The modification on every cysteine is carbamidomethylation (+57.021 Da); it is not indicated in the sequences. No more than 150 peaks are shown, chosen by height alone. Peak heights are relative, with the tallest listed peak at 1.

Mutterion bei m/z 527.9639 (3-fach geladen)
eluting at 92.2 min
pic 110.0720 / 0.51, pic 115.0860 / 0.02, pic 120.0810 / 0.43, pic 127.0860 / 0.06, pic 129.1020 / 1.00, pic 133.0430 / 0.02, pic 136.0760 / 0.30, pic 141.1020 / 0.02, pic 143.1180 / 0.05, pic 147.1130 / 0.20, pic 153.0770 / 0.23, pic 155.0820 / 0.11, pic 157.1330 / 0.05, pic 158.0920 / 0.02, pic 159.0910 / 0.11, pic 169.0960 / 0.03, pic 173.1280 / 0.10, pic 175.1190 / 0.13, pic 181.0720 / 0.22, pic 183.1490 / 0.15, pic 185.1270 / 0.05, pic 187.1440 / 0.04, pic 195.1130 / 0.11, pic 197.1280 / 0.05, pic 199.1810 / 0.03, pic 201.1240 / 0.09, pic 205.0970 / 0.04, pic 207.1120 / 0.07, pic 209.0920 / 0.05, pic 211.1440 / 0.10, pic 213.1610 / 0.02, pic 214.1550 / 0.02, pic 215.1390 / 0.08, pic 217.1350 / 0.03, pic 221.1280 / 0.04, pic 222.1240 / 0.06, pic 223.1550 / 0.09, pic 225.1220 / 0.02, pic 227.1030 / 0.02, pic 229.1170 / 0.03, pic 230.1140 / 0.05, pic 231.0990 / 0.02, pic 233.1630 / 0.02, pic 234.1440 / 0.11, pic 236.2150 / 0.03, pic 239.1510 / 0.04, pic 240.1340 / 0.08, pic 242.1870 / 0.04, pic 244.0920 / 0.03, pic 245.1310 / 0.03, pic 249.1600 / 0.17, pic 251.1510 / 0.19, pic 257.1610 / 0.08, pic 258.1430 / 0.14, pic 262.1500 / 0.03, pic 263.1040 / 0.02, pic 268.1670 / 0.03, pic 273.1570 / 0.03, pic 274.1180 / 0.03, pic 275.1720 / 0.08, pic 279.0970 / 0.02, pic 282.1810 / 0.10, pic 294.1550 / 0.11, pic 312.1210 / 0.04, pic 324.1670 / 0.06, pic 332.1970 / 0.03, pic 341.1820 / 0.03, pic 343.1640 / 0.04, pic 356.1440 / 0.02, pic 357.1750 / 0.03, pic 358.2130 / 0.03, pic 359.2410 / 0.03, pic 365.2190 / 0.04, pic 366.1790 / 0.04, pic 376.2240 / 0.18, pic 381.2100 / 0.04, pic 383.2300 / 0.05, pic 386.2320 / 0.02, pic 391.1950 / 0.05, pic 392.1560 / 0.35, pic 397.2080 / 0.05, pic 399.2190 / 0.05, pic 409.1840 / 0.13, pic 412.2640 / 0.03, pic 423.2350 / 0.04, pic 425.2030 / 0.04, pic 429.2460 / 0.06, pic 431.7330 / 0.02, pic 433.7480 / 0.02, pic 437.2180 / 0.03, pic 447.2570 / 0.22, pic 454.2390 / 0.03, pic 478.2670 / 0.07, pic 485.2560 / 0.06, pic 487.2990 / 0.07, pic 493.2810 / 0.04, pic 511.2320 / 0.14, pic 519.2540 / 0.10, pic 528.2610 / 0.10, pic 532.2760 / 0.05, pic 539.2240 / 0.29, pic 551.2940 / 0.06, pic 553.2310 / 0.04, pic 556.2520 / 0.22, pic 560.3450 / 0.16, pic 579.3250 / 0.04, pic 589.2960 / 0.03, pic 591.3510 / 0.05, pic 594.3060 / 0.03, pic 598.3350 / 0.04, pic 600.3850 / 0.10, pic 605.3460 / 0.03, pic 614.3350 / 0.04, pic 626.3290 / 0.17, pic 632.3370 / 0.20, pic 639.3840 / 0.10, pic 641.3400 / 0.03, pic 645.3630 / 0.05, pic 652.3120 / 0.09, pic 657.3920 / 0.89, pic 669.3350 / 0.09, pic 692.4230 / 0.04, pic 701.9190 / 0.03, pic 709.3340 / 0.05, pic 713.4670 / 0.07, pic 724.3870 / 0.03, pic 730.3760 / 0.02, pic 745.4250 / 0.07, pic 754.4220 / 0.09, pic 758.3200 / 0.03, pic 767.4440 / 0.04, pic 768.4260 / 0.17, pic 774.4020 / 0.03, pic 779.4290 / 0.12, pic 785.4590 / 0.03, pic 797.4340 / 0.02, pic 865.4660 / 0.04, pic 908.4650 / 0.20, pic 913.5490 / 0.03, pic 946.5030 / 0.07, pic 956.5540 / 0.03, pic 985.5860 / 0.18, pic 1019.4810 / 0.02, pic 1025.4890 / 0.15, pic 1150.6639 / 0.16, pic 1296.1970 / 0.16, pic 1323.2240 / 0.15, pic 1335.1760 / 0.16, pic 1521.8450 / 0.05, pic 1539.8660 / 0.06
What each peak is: 147.1130 y1, 275.1720 y2, 376.2240 y3, 447.2570 y4, 560.3450 y5, 657.3920 y6, 785.4590 y7, 913.5490 y8, 181.0720 b1, 294.1550 b2, 409.1840 b3, 205.0970 b3^2, 556.2520 b4, 669.3350 b5, 797.4340 b6, 399.2190 b6^2, 129.1020 y1-H2O, 257.1610 y2-H2O, 258.1430 y2-NH3, 358.2130 y3-H2O, 429.2460 y4-H2O, 639.3840 y6-H2O, 767.4440 y7-H2O, 768.4260 y7-NH3, 908.4650 b7-NH3, 454.2390 b7-H2O^2, 153.0770 a1, 528.2610 a4, 641.3400 a5, 282.1810 PLA internal, 383.2300 PLAT internal, 110.0720 imm(H), 120.0810 imm(F)
Interpretation: [Carbamyl]-HLDFLKQPLATQK [fairly confident]
PTMs: carbamylation on the N-terminus | Elemental formula: C72H116N20O20 | Explained intensity: 43% | From protein: Microtubule-associated protein 1B (Map1b, P15205) | Residues: 507-519 | Residues the ladder does not order: none

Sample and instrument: Organism(s): Rattus norvegicus. The study tests whether the 2-phenyloxazole compound PHOX15, which inhibits tau aggregation and the tau kinases GSK3β and Cdk5, changes protein levels and phosphorylation in neuronal cells. Neuronally differentiated rat PC12 cells were treated with PHOX15 or DMSO carrier and analysed by label-free proteomics and TiO2-enriched phosphoproteomics. Cleaved with trypsin. These spectra were measured on Q Exactive.